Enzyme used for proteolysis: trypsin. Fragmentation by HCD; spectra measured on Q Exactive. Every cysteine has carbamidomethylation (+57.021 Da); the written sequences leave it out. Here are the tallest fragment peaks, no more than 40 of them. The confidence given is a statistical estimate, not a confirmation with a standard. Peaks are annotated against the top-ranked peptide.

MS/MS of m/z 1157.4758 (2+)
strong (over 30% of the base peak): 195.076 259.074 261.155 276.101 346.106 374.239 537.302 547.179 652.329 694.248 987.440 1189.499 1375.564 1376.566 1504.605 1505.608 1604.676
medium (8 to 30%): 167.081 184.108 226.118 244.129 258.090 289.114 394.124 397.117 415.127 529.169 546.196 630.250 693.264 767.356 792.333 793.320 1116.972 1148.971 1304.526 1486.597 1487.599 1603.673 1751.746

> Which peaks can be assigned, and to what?
244.129 = y2-17, 258.090 = b2-18, 259.074 = b2-17, 261.155 = y2, 276.101 = b2, 289.114 = int. SSN, 346.106 = b3-17, 374.239 = y3, 394.124 = int. YDD, 537.302 = y4, 546.196 = b5-18, 547.179 = b5-17, 652.329 = y5, 693.264 = b6-18, 694.248 = b6-17, 767.356 = y6, 792.333 = b7-18, 793.320 = b7-17, 987.440 = y8, 1148.971 = precursor-17^2, 1189.499 = y10, 1304.526 = y11, 1375.564 = y12, 1376.566 = y12+i, 1486.597 = y13-18, 1487.599 = y13-18+i, 1504.605 = y13, 1505.608 = y13+i, 1603.673 = y14, 1604.676 = y14+i

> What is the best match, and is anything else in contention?
QM[Oxidation]SSNFVEADSDGYDDYINK (prob. 99%)

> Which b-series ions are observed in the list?
b2.

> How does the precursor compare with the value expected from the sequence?
Computed m/z 1157.4762, giving -0.4 ppm error.

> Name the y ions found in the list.
y2, y3, y4, y5, y6, y8, y10, y11, y12, y13 and y14.